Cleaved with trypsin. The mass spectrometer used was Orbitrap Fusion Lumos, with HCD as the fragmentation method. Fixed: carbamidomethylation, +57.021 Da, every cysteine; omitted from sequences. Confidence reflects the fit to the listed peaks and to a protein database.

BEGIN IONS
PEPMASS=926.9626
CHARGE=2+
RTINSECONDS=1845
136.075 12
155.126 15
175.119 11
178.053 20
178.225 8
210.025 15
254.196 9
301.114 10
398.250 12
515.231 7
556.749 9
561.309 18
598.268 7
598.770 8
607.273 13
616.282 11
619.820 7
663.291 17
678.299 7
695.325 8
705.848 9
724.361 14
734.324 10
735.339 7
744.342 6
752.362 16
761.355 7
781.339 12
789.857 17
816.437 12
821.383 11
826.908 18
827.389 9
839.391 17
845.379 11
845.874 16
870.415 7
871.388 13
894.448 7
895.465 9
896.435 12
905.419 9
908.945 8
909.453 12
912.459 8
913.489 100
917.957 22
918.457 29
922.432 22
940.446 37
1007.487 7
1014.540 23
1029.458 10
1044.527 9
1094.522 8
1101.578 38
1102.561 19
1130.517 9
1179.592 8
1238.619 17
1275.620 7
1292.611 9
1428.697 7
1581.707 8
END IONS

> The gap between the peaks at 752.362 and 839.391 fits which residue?
The peaks are 87.029 apart, matching serine (S) with residue mass 87.032.

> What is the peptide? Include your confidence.
LSLEGDHSTPPSAYGSVK[Label:13C(6)15N(2)]
Match probability: 99%
Other contenders: none close

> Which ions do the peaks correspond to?
155.126 → y1
254.196 → y2
398.250 → y4
561.309 → y5
816.437 → y8
913.489 → y9
1014.540 → y10
1101.578 → y11
1238.619 → y12
619.820 → y12(2+)
705.848 → y14(2+)
826.908 → y16(2+)
870.415 → y17(2+)
752.362 → b7
839.391 → b8
940.446 → b9
1292.611 → b13
895.465 → y9-H2O
761.355 → y15-H2O(2+)
821.383 → b8-H2O
922.432 → b9-H2O
1581.707 → b16-H2O
724.361 → a7
917.957 → p-H2O(2+)
918.457 → p-NH3(2+)
136.075 → imm(Y)

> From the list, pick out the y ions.
y1, y2, y4, y5, y8, y9, y10, y11, y12, y14, y16 and y17.